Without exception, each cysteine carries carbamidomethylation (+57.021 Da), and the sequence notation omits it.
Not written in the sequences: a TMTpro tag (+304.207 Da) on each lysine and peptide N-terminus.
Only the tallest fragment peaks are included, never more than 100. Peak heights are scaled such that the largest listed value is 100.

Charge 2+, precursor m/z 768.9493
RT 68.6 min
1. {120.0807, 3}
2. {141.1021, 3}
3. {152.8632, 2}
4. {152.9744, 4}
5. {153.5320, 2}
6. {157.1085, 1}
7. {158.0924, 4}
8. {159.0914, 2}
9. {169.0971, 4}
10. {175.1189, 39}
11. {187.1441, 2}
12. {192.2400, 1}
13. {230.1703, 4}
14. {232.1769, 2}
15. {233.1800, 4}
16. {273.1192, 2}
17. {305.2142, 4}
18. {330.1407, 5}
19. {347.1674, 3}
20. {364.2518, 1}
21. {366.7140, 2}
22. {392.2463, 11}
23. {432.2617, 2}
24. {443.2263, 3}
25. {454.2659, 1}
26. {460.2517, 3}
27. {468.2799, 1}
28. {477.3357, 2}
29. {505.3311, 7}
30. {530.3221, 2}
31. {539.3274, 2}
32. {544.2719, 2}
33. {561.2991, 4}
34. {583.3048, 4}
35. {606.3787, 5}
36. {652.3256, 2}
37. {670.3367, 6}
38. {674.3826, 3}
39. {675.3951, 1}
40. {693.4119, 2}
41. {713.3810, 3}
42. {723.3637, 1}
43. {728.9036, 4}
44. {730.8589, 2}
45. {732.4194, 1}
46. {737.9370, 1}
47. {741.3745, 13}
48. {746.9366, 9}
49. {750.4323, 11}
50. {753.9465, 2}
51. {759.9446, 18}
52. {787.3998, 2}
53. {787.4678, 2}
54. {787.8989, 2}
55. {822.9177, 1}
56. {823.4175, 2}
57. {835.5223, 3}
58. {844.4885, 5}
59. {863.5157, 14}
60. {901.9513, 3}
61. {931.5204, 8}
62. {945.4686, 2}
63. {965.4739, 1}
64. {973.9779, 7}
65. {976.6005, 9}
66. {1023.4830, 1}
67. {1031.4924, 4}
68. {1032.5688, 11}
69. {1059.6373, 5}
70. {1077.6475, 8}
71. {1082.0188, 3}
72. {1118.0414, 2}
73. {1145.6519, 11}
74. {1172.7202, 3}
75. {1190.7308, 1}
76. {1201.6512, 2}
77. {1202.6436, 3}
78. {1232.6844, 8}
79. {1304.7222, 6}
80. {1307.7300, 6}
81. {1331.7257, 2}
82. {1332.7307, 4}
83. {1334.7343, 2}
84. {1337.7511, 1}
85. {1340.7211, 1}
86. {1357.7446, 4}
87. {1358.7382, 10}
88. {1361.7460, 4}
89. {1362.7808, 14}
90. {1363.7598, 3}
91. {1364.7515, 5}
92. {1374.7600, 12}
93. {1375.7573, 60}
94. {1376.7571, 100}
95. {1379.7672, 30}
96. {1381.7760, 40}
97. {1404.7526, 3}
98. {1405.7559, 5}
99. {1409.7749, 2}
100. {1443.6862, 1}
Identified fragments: 157.1085 = y1-H2O | 158.0924 = y1-NH3 | 175.1189 = y1 | 273.1192 = y2-NH3 | 305.2142 = tag ion | 330.1407 = y3-NH3 | 347.1674 = y3 | 364.2518 = a1 | 392.2463 = b1 | 443.2263 = y4-NH3 | 460.2517 = y4 | 477.3357 = a2 | 505.3311 = b2 | 544.2719 = y5-NH3 | 561.2991 = y5 | 606.3787 = b3 | 674.3826 = y6 | 675.3951 = b4-H2O | 693.4119 = b4 | 732.4194 = b5-H2O | 750.4323 = b5 | 759.9446 = precursor-H2O++ | 787.4678 = y7 | 835.5223 = a6 | 844.4885 = y8 | 863.5157 = b6 | 931.5204 = y9 | 976.6005 = b7 | 1032.5688 = y10 | 1059.6373 = b8-H2O | 1077.6475 = b8 | 1145.6519 = y11 | 1172.7202 = b9-H2O | 1190.7308 = b9 | 1362.7808 = b11
Hits:
1. SLTSGLLTIGDR | 0.99
Modifications: only the fixed ones | Calculated mass: 1535.8844 Da | Backbone bonds with an ion: 10 of 11 | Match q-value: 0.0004 | Protein match: ATP-citrate synthase (Acly, Q91V92) | Protein positions: 913-924 | Precursor neutral mass: 1535.884 Da | Residues the ladder does not order: G10-D11

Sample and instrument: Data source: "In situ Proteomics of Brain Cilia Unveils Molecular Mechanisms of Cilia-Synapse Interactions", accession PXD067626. The biological material was derived from Mus musculus. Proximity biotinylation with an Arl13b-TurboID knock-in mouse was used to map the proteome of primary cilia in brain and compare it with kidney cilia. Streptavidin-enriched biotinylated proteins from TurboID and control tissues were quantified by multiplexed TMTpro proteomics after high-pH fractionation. Experimental condition: extract: streptavidin-enriched biotinylated proteins; fraction: fraction 9. Enzyme: trypsin. Frag. method: HCD.